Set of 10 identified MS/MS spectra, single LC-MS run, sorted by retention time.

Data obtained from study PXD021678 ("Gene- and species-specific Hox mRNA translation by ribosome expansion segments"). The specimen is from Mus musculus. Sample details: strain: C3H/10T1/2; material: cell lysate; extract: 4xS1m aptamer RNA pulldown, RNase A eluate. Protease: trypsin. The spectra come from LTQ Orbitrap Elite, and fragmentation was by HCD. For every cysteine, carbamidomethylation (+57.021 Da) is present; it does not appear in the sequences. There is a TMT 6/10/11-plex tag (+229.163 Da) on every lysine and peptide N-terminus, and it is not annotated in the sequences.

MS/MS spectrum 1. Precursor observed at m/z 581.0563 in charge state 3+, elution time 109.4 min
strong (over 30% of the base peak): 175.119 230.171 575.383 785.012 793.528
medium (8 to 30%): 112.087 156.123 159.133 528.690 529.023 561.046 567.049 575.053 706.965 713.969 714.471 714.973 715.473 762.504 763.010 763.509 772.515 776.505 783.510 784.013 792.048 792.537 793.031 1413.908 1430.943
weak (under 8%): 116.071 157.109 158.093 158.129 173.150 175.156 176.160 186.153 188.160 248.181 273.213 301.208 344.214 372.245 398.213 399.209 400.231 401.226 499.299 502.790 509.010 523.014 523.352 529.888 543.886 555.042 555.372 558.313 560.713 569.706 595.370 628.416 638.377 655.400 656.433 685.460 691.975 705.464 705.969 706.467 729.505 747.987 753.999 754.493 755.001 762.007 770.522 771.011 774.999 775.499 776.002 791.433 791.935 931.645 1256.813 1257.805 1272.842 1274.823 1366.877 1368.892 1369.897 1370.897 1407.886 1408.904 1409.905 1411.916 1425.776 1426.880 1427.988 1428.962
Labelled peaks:
| m/z | ion |
|---|---|
| 112.087 | R-NH3 immonium |
| 157.109 | y1-H2O |
| 158.093 | y1-NH3 |
| 175.119 | y1 |
| 230.171 | tag ion |
| 273.213 | a1 |
| 301.208 | b1 |
| 372.245 | b2 |
| 543.886 | b4(2+) |
| 575.053 | parent-H2O(3+) |
| 575.383 | parent-NH3(3+) |
| 638.377 | y6-NH3 |
| 655.400 | y6 |
| 656.433 | b7(2+) |
| 685.460 | y8(2+) |
| 705.969 | b8(2+) |
| 706.467 | b8(2+) M+1 |
| 706.965 | b8(2+) M+2 |
| 729.505 | b3 |
| 775.499 | b9-NH3(2+) |
| 776.002 | b9-NH3(2+) M+1 |
| 776.505 | b9-NH3(2+) M+2 |
| 784.013 | b9(2+) |
| 1369.897 | y8 |
| 1370.897 | y8 M+1 |
Best hit: AAKKPAGVRR (confidence 99%)
Formula: C69[13C]12H144N21[15N]3O17 | Source protein: Histone H1.2 (H1-2, P15864)

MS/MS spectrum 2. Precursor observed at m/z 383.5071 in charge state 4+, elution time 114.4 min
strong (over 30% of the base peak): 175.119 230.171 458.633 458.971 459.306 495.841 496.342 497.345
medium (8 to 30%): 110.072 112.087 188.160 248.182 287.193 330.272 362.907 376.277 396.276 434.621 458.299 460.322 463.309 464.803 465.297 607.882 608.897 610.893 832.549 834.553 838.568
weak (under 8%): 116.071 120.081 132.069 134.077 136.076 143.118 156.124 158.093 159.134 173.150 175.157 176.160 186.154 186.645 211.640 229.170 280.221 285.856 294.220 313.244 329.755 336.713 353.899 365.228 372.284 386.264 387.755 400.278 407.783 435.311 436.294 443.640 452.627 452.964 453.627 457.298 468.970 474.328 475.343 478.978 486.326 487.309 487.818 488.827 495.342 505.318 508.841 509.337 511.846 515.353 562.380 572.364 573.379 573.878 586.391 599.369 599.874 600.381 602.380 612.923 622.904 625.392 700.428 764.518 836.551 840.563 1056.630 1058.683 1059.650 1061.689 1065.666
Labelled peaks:
| m/z | ion |
|---|---|
| 112.087 | R-NH3 immonium |
| 158.093 | y1-NH3 |
| 175.119 | y1 |
| 230.171 | tag ion |
| 287.193 | b1 |
| 372.284 | a2 |
| 400.278 | b2 |
| 407.783 | b4(2+) |
| 436.294 | b5(2+) |
| 457.298 | b3 |
| 464.803 | b6(2+) |
| 515.353 | y2-NH3 |
| 586.391 | y3-NH3 |
| 700.428 | y5-NH3 |
Best hit: GLGKGGAKR (confidence 90%)
Formula: C59[13C]12H126N17[15N]3O16 | Source protein: Histone H4 (H4c1, P62806)

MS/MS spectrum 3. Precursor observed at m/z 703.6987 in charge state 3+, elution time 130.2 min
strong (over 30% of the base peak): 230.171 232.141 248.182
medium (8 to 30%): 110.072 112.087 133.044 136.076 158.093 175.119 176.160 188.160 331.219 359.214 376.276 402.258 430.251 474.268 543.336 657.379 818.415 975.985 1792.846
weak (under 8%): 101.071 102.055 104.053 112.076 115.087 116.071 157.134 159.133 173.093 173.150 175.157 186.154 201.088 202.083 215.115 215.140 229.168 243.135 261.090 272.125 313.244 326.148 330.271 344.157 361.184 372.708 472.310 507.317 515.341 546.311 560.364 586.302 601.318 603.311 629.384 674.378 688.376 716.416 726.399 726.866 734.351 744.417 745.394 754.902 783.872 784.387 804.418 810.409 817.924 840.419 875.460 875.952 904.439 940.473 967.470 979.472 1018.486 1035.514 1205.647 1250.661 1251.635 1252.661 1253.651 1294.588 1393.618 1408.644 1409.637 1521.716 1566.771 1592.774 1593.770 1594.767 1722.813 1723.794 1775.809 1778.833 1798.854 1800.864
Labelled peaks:
| m/z | ion |
|---|---|
| 102.055 | E immonium |
| 104.053 | M immonium |
| 112.087 | R-NH3 immonium |
| 133.044 | C(cam) immonium |
| 158.093 | y1-NH3 |
| 175.119 | y1 |
| 215.115 | y2-NH3 |
| 230.171 | tag ion |
| 232.141 | y2 |
| 331.219 | a1 |
| 344.157 | y3-NH3 |
| 359.214 | b1 |
| 361.184 | y3 |
| 402.258 | a2 |
| 430.251 | b2 |
| 474.268 | y4 |
| 515.341 | a3 |
| 543.336 | b3 |
| 546.311 | y7(2+) |
| 603.311 | y5 |
| 629.384 | a4 |
| 657.379 | b4 |
| 688.376 | b8(2+) |
| 716.416 | a5 |
| 726.399 | b5-H2O |
| 726.866 | y10(2+) |
| 734.351 | y6 |
| 744.417 | b5 |
| 818.415 | b10(2+) |
| 840.419 | y12(2+) |
| 875.952 | y13(2+) |
| 904.439 | b6 |
| 1018.486 | b7 |
| 1205.647 | y8 |
| 1566.771 | y11 |
Best hit: EALNSCNKMEIEGR (confidence 99%)
Formula: C81[13C]8H151N23[15N]2O29S2 | Source protein: Nucleolin (Ncl, P09405)

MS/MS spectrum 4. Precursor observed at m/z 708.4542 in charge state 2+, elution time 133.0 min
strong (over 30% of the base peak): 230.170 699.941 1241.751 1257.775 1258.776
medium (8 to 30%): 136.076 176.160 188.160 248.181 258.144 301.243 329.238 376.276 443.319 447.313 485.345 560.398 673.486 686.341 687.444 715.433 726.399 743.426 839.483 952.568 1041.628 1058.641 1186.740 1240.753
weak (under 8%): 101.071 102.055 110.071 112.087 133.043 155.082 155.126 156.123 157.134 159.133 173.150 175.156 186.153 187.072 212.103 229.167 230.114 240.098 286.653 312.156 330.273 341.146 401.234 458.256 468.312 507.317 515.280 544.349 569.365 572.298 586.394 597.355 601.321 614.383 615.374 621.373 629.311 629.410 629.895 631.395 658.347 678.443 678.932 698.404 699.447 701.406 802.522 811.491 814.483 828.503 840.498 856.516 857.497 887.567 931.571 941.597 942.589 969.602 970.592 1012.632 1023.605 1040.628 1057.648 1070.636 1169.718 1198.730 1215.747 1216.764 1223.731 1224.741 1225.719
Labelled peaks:
| m/z | ion |
|---|---|
| 102.055 | E immonium |
| 112.087 | R-NH3 immonium |
| 230.170 | tag ion |
| 301.243 | a1 |
| 329.238 | b1 |
| 376.276 | y1 |
| 447.313 | y2 |
| 468.312 | b2-NH3 |
| 485.345 | b2 |
| 560.398 | y3 |
| 586.394 | a3 |
| 597.355 | b3-NH3 |
| 614.383 | b3 |
| 673.486 | y4 |
| 699.447 | parent-H2O(2+) |
| 699.941 | parent-NH3(2+) |
| 715.433 | a4 |
| 726.399 | b4-NH3 |
| 743.426 | b4 |
| 802.522 | y5 |
| 839.483 | b5-NH3 |
| 856.516 | b5 |
| 931.571 | y6 |
| 941.597 | a6 |
| 952.568 | b6-NH3 |
| 969.602 | b6 |
| 1012.632 | a7 |
| 1023.605 | b7-NH3 |
| 1040.628 | b7 |
| 1041.628 | b7 M+1 |
| 1070.636 | y7-NH3 |
Best hit: VREEILAK (confidence 99%)
Formula: C58[13C]8H116N14[15N]2O17 | Source protein: 5'-3' exoribonuclease 2 (Xrn2, Q9DBR1)

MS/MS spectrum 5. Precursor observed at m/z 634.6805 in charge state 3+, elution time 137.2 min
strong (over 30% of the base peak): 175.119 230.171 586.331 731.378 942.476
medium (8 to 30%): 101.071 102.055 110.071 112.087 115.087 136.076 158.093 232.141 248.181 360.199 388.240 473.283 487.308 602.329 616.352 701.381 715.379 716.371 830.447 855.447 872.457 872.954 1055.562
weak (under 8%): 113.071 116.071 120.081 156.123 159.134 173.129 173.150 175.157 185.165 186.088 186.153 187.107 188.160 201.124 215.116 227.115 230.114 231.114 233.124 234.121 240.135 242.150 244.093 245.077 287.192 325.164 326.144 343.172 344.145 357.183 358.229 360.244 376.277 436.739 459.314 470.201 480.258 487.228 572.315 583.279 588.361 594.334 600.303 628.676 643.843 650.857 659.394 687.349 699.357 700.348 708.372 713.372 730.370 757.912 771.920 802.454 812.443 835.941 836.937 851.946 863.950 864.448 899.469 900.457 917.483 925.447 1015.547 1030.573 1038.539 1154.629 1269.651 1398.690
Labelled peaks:
| m/z | ion |
|---|---|
| 101.071 | Q immonium |
| 102.055 | E immonium |
| 112.087 | R-NH3 immonium |
| 158.093 | y1-NH3 |
| 173.129 | TV-CO internal |
| 175.119 | y1 |
| 186.088 | QG internal |
| 201.124 | TV internal |
| 215.116 | y2-NH3 |
| 230.171 | tag ion |
| 232.141 | y2 |
| 242.150 | IQ internal |
| 244.093 | NE internal |
| 245.077 | ED internal |
| 287.192 | b1 |
| 343.172 | y3-NH3 |
| 344.145 | VED internal |
| 360.199 | y3 |
| 360.244 | a2 |
| 388.240 | b2 |
| 436.739 | y7(2+) |
| 459.314 | a3 |
| 473.283 | y4 |
| 480.258 | y8(2+) |
| 487.228 | SRNE internal |
| 487.308 | b3 |
| 586.331 | y10(2+) |
| 602.329 | y5 |
| 616.352 | b4 |
| 628.676 | parent-H2O(3+) |
| 643.843 | y11(2+) |
| 650.857 | b10(2+) |
| 699.357 | y12-H2O(2+) |
| 708.372 | y12(2+) |
| 713.372 | b5-H2O |
| 715.379 | b11(2+) |
| 716.371 | y6 |
| 731.378 | b5 |
| 771.920 | b12(2+) |
| 802.454 | a6 |
| 812.443 | b6-H2O |
| 830.447 | b6 |
| 855.447 | y7-NH3 |
| 942.476 | y8-NH3 |
| 1030.573 | b8 |
| 1055.562 | y9-NH3 |
| 1154.629 | y10-NH3 |
| 1269.651 | y11-NH3 |
| 1398.690 | y12-NH3 |
Best hit: GTVEDVISRNEIQGR (confidence 99%)
Formula: C76[13C]4H137N24[15N]O28 | Source protein: NF-kappa-B-repressing factor (Nkrf, Q8BY02)

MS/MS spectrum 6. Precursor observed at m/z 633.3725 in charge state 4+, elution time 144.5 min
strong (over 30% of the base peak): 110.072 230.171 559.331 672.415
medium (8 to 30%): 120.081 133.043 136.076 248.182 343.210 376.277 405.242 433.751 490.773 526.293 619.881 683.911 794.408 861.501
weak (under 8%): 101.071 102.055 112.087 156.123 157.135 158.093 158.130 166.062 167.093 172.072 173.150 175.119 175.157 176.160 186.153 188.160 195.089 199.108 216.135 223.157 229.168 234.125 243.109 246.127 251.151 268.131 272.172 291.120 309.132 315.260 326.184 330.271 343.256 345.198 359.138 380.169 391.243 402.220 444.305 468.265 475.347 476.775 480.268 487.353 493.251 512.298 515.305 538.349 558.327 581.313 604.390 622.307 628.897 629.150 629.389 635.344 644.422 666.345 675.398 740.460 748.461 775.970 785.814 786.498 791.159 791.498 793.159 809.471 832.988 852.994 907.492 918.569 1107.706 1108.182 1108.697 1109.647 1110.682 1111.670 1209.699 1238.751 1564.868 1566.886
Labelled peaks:
| m/z | ion |
|---|---|
| 101.071 | Q immonium |
| 102.055 | E immonium |
| 110.072 | H immonium |
| 136.076 | Y immonium |
| 167.093 | HG-CO internal |
| 172.072 | GN internal |
| 195.089 | HG internal |
| 223.157 | IH-CO internal |
| 230.171 | tag ion |
| 243.109 | GNA internal |
| 251.151 | IH internal |
| 309.132 | HGN internal |
| 315.260 | a1 |
| 343.256 | b1 |
| 376.277 | y1 |
| 380.169 | HGNA internal |
| 405.242 | b5(2+) |
| 433.751 | b6(2+) |
| 444.305 | b2 |
| 475.347 | y2 |
| 490.773 | b7(2+) |
| 526.293 | b8(2+) |
| 538.349 | y5(2+) |
| 559.331 | b3 |
| 604.390 | y3 |
| 619.881 | y6(2+) |
| 644.422 | a4 |
| 672.415 | b4 |
| 675.398 | y7-NH3(2+) |
| 683.911 | y7(2+) |
| 740.460 | y8(2+) |
| 775.970 | y9(2+) |
| 809.471 | b5 |
| 832.988 | y10(2+) |
| 852.994 | y11-NH3(2+) |
| 861.501 | y11(2+) |
| 1238.751 | y6 |
Best hit: LTDIHGNALQYNKEVK (confidence 99%)
Formula: C105[13C]12H191N26[15N]3O32 | Source protein: 3'(2'),5'-bisphosphate nucleotidase 1 (Bpnt1, Q9Z0S1)

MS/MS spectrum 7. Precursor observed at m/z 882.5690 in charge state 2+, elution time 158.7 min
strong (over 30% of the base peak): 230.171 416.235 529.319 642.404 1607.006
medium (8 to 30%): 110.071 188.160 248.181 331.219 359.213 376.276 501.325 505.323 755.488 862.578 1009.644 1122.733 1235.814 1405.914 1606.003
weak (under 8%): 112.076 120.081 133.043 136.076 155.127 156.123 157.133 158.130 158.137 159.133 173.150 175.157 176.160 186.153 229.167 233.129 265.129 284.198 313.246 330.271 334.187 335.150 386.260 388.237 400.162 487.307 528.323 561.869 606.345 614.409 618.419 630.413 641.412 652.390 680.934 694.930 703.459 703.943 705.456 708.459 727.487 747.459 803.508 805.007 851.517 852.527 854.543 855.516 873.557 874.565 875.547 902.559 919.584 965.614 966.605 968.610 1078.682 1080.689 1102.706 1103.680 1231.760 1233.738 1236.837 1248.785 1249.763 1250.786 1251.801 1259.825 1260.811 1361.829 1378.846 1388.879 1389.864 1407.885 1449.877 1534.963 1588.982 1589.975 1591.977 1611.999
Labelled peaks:
| m/z | ion |
|---|---|
| 120.081 | F immonium |
| 230.171 | tag ion |
| 284.198 | GII internal |
| 331.219 | a1 |
| 359.213 | b1 |
| 376.276 | y1 |
| 388.237 | a2 |
| 416.235 | b2 |
| 487.307 | y2-H2O |
| 501.325 | a3 |
| 505.323 | y2 |
| 529.319 | b3 |
| 561.869 | y5(2+) |
| 614.409 | a4 |
| 618.419 | y6(2+) |
| 630.413 | b7(2+) |
| 642.404 | b4 |
| 694.930 | b8(2+) |
| 703.459 | y8(2+) |
| 747.459 | LFKE internal |
| 755.488 | b5 |
| 862.578 | y3 |
| 873.557 | parent-H2O(2+) |
| 874.565 | a6 |
| 902.559 | b6 |
| 1009.644 | y4 |
| 1122.733 | y5 |
| 1235.814 | y6 |
| 1259.825 | b7 |
| 1388.879 | b8 |
| 1405.914 | y8 |
Best hit: EGIILFKEK (confidence 99%)
Formula: C75[13C]12H145N14[15N]3O20 | Source protein: Lupus La protein homolog (Ssb, P32067)

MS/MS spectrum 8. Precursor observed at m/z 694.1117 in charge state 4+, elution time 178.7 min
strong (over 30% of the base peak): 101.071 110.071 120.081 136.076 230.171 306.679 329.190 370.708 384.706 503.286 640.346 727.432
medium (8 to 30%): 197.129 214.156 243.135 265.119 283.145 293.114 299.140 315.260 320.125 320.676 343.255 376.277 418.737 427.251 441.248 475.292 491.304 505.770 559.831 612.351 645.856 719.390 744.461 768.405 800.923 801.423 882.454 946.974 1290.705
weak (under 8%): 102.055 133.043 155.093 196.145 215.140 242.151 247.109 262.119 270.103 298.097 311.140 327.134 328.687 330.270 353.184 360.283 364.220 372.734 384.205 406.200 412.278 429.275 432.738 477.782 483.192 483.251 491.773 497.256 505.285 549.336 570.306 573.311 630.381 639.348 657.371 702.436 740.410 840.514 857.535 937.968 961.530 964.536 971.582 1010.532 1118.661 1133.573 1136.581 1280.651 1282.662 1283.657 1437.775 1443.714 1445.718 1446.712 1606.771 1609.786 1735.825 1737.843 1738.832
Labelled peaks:
| m/z | ion |
|---|---|
| 101.071 | Q immonium |
| 102.055 | E immonium |
| 110.071 | H immonium |
| 120.081 | F immonium |
| 133.043 | C(cam) immonium |
| 136.076 | Y immonium |
| 214.156 | QI-CO internal |
| 215.140 | IE-CO internal |
| 230.171 | tag ion |
| 242.151 | QI internal |
| 243.135 | IE internal |
| 262.119 | FN internal |
| 265.119 | EY-CO internal |
| 270.103 | CH-CO internal |
| 283.145 | YF-CO internal |
| 293.114 | EY internal |
| 298.097 | CH internal |
| 299.140 | YY-CO internal |
| 311.140 | YF internal |
| 315.260 | a1 |
| 320.125 | FGD internal |
| 320.676 | b3(2+) |
| 327.134 | YY internal |
| 343.255 | b1 |
| 364.220 | y4-NH3(2+) |
| 372.734 | y4(2+) |
| 376.277 | y1 |
| 384.706 | b4(2+) |
| 406.200 | IEY internal |
| 429.275 | y5(2+) |
| 432.738 | b5-NH3(2+) |
| 441.248 | b5(2+) |
| 475.292 | a2 |
| 477.782 | y6-NH3(2+) |
| 483.192 | YFGD internal |
| 491.304 | y2 |
| 497.256 | b6-NH3(2+) |
| 503.286 | b2 |
| 505.770 | b6(2+) |
| 559.831 | y7(2+) |
| 612.351 | a3 |
| 630.381 | y3-NH3 |
| 640.346 | b3 |
| 645.856 | y9(2+) |
| 719.390 | y10(2+) |
| 727.432 | y4-NH3 |
| 740.410 | a4 |
| 744.461 | y4 |
| 768.405 | b4 |
| 800.923 | y11(2+) |
| 801.423 | y11(2+) M+1 |
| 840.514 | y5-NH3 |
| 882.454 | y12(2+) |
| 937.968 | y13-H2O(2+) |
| 946.974 | y13(2+) |
| 971.582 | y6 |
| 1010.532 | b6 |
| 1118.661 | y7 |
| 1290.705 | y9 |
| 1437.775 | y10 |
Best hit: ICHQIEYYFGDFNLPRDK (confidence 99%)
Formula: C122[13C]8H191N29[15N]2O34S | Source protein: Lupus La protein homolog (Ssb, P32067)

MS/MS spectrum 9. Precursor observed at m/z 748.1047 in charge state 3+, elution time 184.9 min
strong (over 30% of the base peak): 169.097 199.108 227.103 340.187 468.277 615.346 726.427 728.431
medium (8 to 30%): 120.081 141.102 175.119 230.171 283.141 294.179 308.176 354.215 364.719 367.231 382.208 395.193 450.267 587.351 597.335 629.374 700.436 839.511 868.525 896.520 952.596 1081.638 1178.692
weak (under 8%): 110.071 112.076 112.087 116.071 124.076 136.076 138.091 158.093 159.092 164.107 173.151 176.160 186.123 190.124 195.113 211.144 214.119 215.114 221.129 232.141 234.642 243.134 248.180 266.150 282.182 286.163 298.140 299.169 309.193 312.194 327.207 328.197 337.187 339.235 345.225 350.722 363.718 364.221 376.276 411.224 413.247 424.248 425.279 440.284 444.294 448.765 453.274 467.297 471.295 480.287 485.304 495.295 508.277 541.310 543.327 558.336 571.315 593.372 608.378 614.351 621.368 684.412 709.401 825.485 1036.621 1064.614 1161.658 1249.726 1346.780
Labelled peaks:
| m/z | ion |
|---|---|
| 110.071 | H immonium |
| 112.087 | R-NH3 immonium |
| 120.081 | F immonium |
| 141.102 | PA-CO internal |
| 158.093 | y1-NH3 |
| 169.097 | PA internal |
| 175.119 | y1 |
| 186.123 | NV-CO internal |
| 199.108 | PE-CO internal |
| 211.144 | LP internal |
| 214.119 | NV internal |
| 215.114 | y2-NH3 |
| 227.103 | PE internal |
| 230.171 | tag ion |
| 232.141 | y2 |
| 234.642 | b2(2+) |
| 243.134 | EL internal |
| 266.150 | PAP internal |
| 282.182 | LPA internal |
| 283.141 | PAN internal |
| 298.140 | APE internal |
| 299.169 | b3-H2O(2+) |
| 308.176 | b3(2+) |
| 328.197 | y3-NH3 |
| 337.187 | PAPA internal |
| 339.235 | a1 |
| 340.187 | PEL internal |
| 345.225 | y3 |
| 363.718 | y7(2+) |
| 364.719 | b4(2+) |
| 367.231 | b1 |
| 382.208 | PANV internal |
| 395.193 | PAPE internal |
| 411.224 | APEL internal |
| 413.247 | b5(2+) |
| 440.284 | a2 |
| 444.294 | y4 |
| 448.765 | b6(2+) |
| 450.267 | b2-H2O |
| 453.274 | PELL internal |
| 468.277 | b2 |
| 495.295 | PANVI internal |
| 508.277 | PAPEL internal |
| 541.310 | y5-NH3 |
| 543.327 | y16(3+) |
| 558.336 | y5 |
| 587.351 | a3 |
| 597.335 | b3-H2O |
| 615.346 | b3 |
| 629.374 | y6 |
| 700.436 | a4 |
| 726.427 | y7 |
| 728.431 | b4 |
| 825.485 | b5 |
| 839.511 | y8 |
| 868.525 | a6 |
| 896.520 | b6 |
| 952.596 | y9 |
| 1036.621 | a8 |
| 1064.614 | b8 |
| 1081.638 | y10 |
| 1161.658 | b9 |
| 1178.692 | y11 |
| 1249.726 | y12 |
| 1346.780 | y13 |
Best hit: HTFLPAPAPELLPANVIGR (confidence 99%)
Formula: C102[13C]4H169N26[15N]O26 | Source protein: tRNA-splicing endonuclease subunit Sen54 (Tsen54, Q8C2A2)

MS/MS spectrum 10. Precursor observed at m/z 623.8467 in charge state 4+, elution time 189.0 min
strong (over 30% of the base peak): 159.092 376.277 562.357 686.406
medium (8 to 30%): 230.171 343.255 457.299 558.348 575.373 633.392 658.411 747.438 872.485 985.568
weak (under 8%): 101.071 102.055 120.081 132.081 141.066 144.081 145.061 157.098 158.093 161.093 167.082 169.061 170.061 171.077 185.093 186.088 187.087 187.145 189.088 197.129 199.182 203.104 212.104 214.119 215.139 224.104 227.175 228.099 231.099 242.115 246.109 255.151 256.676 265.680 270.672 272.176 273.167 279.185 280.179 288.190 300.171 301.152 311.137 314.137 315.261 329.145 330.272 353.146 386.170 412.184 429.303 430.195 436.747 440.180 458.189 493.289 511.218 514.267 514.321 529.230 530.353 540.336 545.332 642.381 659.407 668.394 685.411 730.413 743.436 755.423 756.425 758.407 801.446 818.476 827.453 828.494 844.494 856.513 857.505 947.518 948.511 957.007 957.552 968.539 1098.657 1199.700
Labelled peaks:
| m/z | ion |
|---|---|
| 101.071 | Q immonium |
| 102.055 | E immonium |
| 145.061 | SG internal |
| 158.093 | AN-CO internal |
| 159.092 | W immonium |
| 161.093 | TS-CO internal |
| 171.077 | TS-H2O internal |
| 185.093 | TT-H2O internal |
| 186.088 | AN internal |
| 187.145 | LT-CO internal |
| 189.088 | TS internal |
| 197.129 | LT-H2O internal |
| 199.182 | LL-CO internal |
| 203.104 | TT internal |
| 215.139 | LT internal |
| 227.175 | LL internal |
| 228.099 | TSG-H2O internal |
| 230.171 | tag ion |
| 231.099 | TE internal |
| 246.109 | TSG internal |
| 272.176 | WL-CO internal |
| 273.167 | y2-NH3(2+) |
| 300.171 | WL internal |
| 315.261 | a1 |
| 343.255 | b1 |
| 376.277 | y1 |
| 386.170 | EANA internal |
| 429.303 | a2 |
| 457.299 | b2 |
| 530.353 | a3 |
| 540.336 | b3-H2O |
| 545.332 | y2-NH3 |
| 558.348 | b3 |
| 562.357 | y2 |
| 633.392 | y3 |
| 658.411 | a4 |
| 668.394 | b4-H2O |
| 686.406 | b4 |
| 730.413 | y4-NH3 |
| 747.438 | y4 |
| 801.446 | y5-NH3 |
| 818.476 | y5 |
| 844.494 | a5 |
| 872.485 | b5 |
| 947.518 | y6 |
| 968.539 | b6-NH3 |
| 985.568 | b6 |
| 1098.657 | b7 |
| 1199.700 | b8 |
Best hit: INTQWLLTSGTTEANAWK (confidence 99%)
Formula: C107[13C]8H180N26[15N]2O33 | Source protein: Streptavidin (P22629)